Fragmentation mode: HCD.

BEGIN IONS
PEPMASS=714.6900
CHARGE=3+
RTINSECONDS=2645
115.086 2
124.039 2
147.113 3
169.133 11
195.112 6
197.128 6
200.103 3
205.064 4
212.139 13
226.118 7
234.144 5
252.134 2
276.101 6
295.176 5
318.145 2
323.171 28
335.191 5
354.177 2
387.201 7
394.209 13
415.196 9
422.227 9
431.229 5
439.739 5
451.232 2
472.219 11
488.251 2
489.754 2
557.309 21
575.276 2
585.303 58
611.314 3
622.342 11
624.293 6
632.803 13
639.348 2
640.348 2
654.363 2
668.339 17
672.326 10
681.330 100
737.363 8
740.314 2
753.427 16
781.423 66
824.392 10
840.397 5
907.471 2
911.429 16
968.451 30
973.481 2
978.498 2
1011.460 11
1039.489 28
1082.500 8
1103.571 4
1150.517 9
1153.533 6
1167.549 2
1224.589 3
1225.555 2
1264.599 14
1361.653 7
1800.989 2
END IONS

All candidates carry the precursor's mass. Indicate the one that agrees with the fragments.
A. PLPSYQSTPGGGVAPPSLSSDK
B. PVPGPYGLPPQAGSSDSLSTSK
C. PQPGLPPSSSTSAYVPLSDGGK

PVPGPYGLPPQAGSSDSLSTSK, listed as B. Ion types: b and y; matched: 2 for A, 20 for B and 3 for C.

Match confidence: very likely
Interpreted peaks: 147.113 y1; 169.133 a2; 195.112 internal PP; 197.128 b2; 200.103 internal QA; 226.118 internal PQ; 234.144 y2; 252.134 internal PGP; 318.145 internal GPY; 323.171 internal PPQ; 335.191 y3; 354.177 internal PQAG; 394.209 internal PPQA; 415.196 internal PGPY; 422.227 y4; 431.229 internal PYGL; 451.232 internal PPQAG; 472.219 internal PGPYG; 575.276 y12-H2O 2+; 585.303 internal PGPYGL; 611.314 b6; 622.342 y6; 624.293 y13-NH3 2+; 632.803 y13 2+; 640.348 a7; 668.339 b7; 672.326 y14-H2O 2+; 681.330 y14 2+; 737.363 y7; 753.427 a8; 781.423 b8; 824.392 y8; 911.429 y9; 968.451 y10; 973.481 y20 2+; 1039.489 y11; 1150.517 y12-NH3; 1167.549 y12; 1264.599 y13; 1361.653 y14